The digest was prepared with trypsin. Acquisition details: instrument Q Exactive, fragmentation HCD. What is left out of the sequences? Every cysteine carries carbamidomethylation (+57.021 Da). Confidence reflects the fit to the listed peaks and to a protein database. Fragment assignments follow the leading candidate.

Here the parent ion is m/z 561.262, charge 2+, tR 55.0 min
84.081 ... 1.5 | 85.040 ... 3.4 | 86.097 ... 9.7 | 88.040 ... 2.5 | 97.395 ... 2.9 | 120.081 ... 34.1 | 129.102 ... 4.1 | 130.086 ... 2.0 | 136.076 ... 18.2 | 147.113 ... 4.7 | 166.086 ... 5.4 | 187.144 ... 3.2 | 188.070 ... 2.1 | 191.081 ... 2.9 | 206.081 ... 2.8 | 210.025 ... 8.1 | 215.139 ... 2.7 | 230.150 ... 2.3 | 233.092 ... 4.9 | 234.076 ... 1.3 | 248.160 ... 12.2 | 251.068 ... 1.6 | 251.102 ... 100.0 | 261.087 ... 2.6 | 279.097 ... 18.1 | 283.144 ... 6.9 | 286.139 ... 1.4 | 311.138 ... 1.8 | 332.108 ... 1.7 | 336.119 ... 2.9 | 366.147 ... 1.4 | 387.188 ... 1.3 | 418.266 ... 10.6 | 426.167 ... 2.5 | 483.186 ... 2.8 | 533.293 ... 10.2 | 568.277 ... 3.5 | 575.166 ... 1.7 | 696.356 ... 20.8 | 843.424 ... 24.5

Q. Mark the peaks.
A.
y1 +K: 147.113
y2 +T: 248.160
y4 +GI: 418.266
y5 +D: 533.293
y6 +Y: 696.356
y7 +F: 843.424
b2 +DY: 279.097
b3 +F: 426.167
y1-H2O: 129.102
y1-NH3: 130.086
y2-H2O: 230.150
b2-H2O: 261.087
a1: 88.040
a2: 251.102
internal IT-CO: 187.144
internal IT: 215.139
internal YF-CO: 283.144
internal DGI: 286.139
internal YF: 311.138
internal YDG: 336.119
internal DGIT: 387.188
internal FYDG: 483.186
K-NH3 immonium: 84.081
L/I immonium: 86.097
F immonium: 120.081
Y immonium: 136.076

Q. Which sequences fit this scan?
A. DYFYDGITK
Posterior probability: 0.99
Other candidates: none in contention

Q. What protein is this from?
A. Neurexin-4 (PLOB_00044579, A0ABN8PK57), residues 1001 to 1009.

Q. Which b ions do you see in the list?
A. b2 and b3.

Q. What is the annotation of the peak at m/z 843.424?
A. The ion y7 gives the peak at m/z 843.424; it corresponds to the last 7 residues (FYDGITK), charge 1+.

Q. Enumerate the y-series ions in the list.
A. y1, y2, y4, y5, y6 and y7.